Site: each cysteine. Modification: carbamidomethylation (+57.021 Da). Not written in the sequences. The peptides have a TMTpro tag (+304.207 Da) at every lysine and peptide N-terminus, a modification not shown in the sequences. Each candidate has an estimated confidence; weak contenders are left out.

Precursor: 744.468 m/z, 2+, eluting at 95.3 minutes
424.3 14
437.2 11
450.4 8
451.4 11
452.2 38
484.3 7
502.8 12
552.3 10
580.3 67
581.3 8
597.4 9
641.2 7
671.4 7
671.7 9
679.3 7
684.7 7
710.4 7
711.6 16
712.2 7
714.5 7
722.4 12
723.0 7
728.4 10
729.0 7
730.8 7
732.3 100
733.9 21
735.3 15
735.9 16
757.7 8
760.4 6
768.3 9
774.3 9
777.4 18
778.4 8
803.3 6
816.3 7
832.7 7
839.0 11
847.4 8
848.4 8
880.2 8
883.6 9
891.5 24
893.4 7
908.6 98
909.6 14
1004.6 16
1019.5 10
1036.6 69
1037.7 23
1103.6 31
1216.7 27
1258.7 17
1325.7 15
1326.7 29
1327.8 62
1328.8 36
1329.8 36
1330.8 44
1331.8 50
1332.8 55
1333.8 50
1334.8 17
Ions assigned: 484.3: y4 | 597.4: y5 +L | 710.4: y6 +L | 908.6: y8 +PT | 1036.6: y9 +Q | 452.2: b1 +F | 580.3: b2 +Q | 778.4: b4 +PT | 891.5: b5 +L | 1004.6: b6 +L | 1103.6: b7 +V | 1216.7: b8 +L | 760.4: b4-H2O | 424.3: a1 | 552.3: a2 | 735.3: p-H2O 2+ | 581.3: b2 M+1 | 909.6: y8 M+1 | 1037.7: y9 M+1
Leading candidate: FQPTLLVLPR
Conf.: secure, 99%
Calculated mass: 1486.9196 Da
Intensity explained: 37%
Bonds covered: 7 of 9
Precursor neutral mass: 1486.921 Da
Stretches of unproven order: P3-T4, P9-R10

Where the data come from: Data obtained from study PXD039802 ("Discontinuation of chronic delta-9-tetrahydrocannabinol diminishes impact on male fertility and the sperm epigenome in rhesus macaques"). The sample was prepared from Macaca mulatta. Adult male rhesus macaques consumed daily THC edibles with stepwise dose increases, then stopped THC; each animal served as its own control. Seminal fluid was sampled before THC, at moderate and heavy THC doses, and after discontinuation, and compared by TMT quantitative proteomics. Sample conditions: run type: fraction series; material: seminal fluid; mixed conditions: pre-THC, moderate THC, heavy THC and post-discontinuation samples plus pooled reference. Digestion enzyme: trypsin. The mass spectrometer used for acquisition was Orbitrap Fusion. Fragment tolerance: 0.5 m/z.